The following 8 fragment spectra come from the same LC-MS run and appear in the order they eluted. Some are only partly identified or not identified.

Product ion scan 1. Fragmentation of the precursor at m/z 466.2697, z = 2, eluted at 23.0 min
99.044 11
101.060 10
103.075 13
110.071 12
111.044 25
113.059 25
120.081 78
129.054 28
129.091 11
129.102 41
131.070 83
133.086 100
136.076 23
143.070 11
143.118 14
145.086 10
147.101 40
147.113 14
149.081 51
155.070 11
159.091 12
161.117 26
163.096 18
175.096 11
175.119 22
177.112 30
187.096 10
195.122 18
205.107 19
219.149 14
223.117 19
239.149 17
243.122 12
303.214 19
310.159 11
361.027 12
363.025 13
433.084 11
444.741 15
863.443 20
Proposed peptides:
1. KGEEKGRK, probability 30%
Neutral mass: 930.525 Da
Assignments: 147.113 -> y1; 303.214 -> y2; 129.102 -> y1-H2O

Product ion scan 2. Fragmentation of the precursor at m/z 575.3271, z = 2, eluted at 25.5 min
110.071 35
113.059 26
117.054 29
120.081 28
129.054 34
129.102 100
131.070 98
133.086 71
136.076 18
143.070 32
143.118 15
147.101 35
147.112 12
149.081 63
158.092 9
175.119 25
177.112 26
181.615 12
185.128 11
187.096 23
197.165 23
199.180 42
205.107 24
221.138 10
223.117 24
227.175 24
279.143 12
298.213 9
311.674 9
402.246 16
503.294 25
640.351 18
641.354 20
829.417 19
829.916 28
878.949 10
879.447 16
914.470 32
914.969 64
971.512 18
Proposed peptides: no reliable match
Neutral mass: 1148.640 Da

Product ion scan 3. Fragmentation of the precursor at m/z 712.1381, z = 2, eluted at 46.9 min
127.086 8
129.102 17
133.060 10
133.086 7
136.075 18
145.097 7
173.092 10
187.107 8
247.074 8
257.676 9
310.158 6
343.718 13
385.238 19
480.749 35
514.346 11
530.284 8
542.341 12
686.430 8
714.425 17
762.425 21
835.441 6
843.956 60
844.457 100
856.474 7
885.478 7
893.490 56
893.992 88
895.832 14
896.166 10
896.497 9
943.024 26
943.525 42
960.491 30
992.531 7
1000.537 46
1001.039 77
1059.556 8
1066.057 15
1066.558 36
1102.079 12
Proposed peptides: no peptide assigned
Neutral mass: 1422.262 Da

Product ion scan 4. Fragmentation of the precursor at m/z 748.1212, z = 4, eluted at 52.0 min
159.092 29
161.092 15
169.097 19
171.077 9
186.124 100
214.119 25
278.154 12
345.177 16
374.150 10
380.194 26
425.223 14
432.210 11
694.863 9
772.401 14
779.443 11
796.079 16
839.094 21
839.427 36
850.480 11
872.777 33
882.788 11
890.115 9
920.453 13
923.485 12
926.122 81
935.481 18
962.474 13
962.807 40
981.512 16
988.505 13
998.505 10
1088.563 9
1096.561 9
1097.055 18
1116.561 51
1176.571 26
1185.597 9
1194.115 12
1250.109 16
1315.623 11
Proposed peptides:
1. NVC[Carbamidomethyl]TEAGLFAIRAEREYVIQEDFMK, probability 80%
Neutral mass: 2988.456 Da
Assignments: 278.154 -> y2; 425.223 -> y3; 772.401 -> y19+++; 796.079 -> y20+++; 839.094 -> y21+++; 872.777 -> y22+++; 926.122 -> y23+++; 214.119 -> b2; 374.150 -> b3; 1176.571 -> b11; 1097.055 -> b19++; 186.124 -> a2; 839.427 -> y21+++ 13C

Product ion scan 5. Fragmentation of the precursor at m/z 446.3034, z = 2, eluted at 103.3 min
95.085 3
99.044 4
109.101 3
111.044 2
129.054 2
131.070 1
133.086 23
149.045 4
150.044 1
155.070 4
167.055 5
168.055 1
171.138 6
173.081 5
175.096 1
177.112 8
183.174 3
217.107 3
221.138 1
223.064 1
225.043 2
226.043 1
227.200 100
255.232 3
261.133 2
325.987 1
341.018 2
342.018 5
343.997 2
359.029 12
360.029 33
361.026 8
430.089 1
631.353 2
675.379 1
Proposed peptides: no peptide assigned
Neutral mass: 890.592 Da

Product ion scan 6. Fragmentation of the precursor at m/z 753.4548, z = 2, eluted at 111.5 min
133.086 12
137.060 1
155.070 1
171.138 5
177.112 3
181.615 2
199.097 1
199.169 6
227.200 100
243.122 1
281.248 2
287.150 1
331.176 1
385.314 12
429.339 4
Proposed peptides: not identified
Neutral mass: 1504.895 Da

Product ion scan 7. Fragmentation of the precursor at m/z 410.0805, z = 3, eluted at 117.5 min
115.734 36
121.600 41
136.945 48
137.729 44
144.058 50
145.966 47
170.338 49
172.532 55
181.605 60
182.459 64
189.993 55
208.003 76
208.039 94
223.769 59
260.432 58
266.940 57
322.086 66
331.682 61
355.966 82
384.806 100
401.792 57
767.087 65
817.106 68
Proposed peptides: no peptide assigned
Neutral mass: 1227.220 Da

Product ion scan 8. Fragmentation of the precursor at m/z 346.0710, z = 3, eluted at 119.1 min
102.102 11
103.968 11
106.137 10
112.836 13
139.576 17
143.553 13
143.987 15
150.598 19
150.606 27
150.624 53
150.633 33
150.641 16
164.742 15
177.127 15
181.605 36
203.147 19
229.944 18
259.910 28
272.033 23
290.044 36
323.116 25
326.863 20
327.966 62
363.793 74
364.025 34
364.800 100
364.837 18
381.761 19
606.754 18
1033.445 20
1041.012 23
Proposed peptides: no confident match
Neutral mass: 1035.191 Da

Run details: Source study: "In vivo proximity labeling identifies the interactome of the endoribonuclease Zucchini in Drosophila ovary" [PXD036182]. The sample comes from Drosophila melanogaster. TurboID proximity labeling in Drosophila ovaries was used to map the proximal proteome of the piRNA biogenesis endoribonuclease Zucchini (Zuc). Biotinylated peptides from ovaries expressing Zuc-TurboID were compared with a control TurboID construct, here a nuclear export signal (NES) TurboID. The sample: material: ovary; extract: streptavidin-enriched biotinylated peptides. The peptides result from digestion with trypsin. The fragmentation method was HCD, and the measurements were made on Orbitrap Eclipse.